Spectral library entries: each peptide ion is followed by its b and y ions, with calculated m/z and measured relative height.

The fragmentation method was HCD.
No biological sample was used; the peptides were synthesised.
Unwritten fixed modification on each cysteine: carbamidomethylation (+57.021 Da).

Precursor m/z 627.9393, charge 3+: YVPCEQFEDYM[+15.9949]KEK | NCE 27
147.113 18 y1
263.139 167 b2
276.155 15 y2
357.678 19 y5^2
404.250 18 y3
415.192 15 y6^2
520.222 5 b4
551.286 16 y4
553.247 6 y8^2
681.798 19 y10^2
714.349 34 y5
761.813 86 y11^2
810.339 999 y12^2
829.376 32 y6
859.874 10 y13^2
958.419 24 y7
1105.487 21 y8
1233.546 10 y9
1362.588 21 y10

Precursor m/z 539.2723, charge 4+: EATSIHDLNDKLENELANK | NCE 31
147.113 325 y1
201.087 79 b2
223.142 70 y4^2
261.156 491 y2
332.193 939 y3
445.277 626 y4
465.748 37 y8^2
529.796 118 y9^2
551.613 999 y14^3
574.320 214 y5
587.309 106 y10^2
589.307 396 y15^3
618.318 822 y16^3
644.331 258 y11^2
652.001 595 y17^3
675.680 72 y18^3
688.362 302 y6
700.873 151 y12^2
758.386 500 y13^2
817.405 466 y7
826.916 516 y14^2
883.458 28 y15^2
930.489 286 y8
1058.584 27 y9

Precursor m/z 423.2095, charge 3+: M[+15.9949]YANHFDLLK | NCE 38
147.113 999 y1
187.144 13 y3^2
260.197 393 y2
311.106 47 b2
318.192 24 y5^2
373.281 169 y3
382.143 125 b3
386.721 100 y6^2
443.743 33 y7^2
479.261 17 y8^2
488.308 173 y4
496.186 129 b4
635.376 185 y5
772.435 57 y6

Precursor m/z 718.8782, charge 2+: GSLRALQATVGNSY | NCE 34
145.061 15 b2
182.081 590 y1
258.145 43 b3
269.113 999 y2
363.716 143 b7^2
383.156 59 y3
399.235 95 b8^2
414.246 251 b4
440.178 40 y4
449.759 167 b9^2
485.283 139 b5
499.293 9 b10^2
527.804 25 b11^2
539.246 61 y5
584.825 13 b12^2
598.367 342 b6
628.341 61 b13^2
640.294 21 y6
726.426 627 b7
797.463 408 b8
898.510 665 b9
997.579 502 b10
1054.600 381 b11
1168.643 269 b12
1179.612 12 y11
1255.675 31 b13

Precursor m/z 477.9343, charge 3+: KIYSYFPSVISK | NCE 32
147.113 134 y1
234.145 282 y2
242.186 24 b2
315.695 446 y6^2
347.229 276 y3
389.229 22 y7^2
405.250 66 b3
446.297 137 y4
492.282 148 b4
533.329 346 y5
630.382 999 y6
655.345 528 b5
777.451 26 y7
802.413 85 b6